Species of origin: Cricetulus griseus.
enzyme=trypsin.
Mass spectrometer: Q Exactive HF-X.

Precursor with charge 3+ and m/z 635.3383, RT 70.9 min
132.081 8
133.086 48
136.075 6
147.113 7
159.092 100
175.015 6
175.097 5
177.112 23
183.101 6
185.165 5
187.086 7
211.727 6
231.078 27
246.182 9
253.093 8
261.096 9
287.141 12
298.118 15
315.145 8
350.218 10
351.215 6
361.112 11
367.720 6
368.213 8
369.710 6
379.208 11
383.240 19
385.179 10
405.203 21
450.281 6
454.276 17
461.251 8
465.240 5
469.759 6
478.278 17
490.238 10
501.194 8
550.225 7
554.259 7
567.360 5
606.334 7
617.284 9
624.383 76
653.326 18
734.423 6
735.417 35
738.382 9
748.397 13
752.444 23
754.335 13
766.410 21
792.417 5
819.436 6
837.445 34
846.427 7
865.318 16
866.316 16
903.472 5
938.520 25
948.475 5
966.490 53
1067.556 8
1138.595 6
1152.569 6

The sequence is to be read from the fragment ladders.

The precursor at m/z 635.3383, charge 3+, has a neutral mass of 1902.993 Da.

From the C-terminus, the y series, with water plus one proton (19.018) as its origin:
y1 147.113: +128.095 = K
y2 246.182: +99.069 = V
y3 383.240: +137.058 = H
y4 454.276: +71.036 = A
y5 567.360: +113.084 = L/I
y6 624.383: +57.023 = G
y7 752.444: +128.061 = Q
y8 938.520: +186.076 = W
y9 1067.556: +129.036 = E
y10 1138.595: +71.039 = A
Last y ion to MH+: 765.41 = an open gap

With a proton (1.007) as the starting point, the b ladder from the N-terminus reads:
b(n) 350.218: +349.211 = an open gap
b(n) 465.240: +115.022 = possibly D
b(n) 653.326: +188.086 = a gap consistent with S + T
b(n) 766.410: +113.084 = L/I
b(n) 837.445: +71.035 = A
b(n) 966.490: +129.045 = E
b(n) 1152.569: +186.079 = W

Result: [349.211 Da][115.022 Da][188.086 Da]LAEWQGLAHVK, incomplete where a mass is shown. Any L could be I.

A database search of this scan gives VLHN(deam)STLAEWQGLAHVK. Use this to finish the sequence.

VLH weighs 349.211, for the gap of 349.211.
N(deam) weighs 115.027, for the gap of 115.022.
ST weighs 188.080, for the gap of 188.086.
Total: 1902.995 Da calculated, 1902.993 Da from the precursor.

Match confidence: confident
Explained peaks:
W immonium: 159.092
y6: 624.383
b9: 966.490
y7-NH3: 735.417
b8: 837.445
y8: 938.520
y7: 752.444
b7: 766.410
y3: 383.240
b6: 653.326
y4: 454.276
b7-H2O: 748.397
int(GLAH): 379.208
b3: 350.218
y2: 246.182
y8-NH3++: 461.251
y9: 1067.556
int(HN(deam)): 253.093
int(WQ): 315.145
y7-NH3++: 368.213
y1: 147.113
y15++: 846.427
y10: 1138.595
y8++: 469.759
b10: 1152.569
b8-H2O: 819.436
b9-H2O: 948.475
y5: 567.360
a2: 185.165
b4: 465.240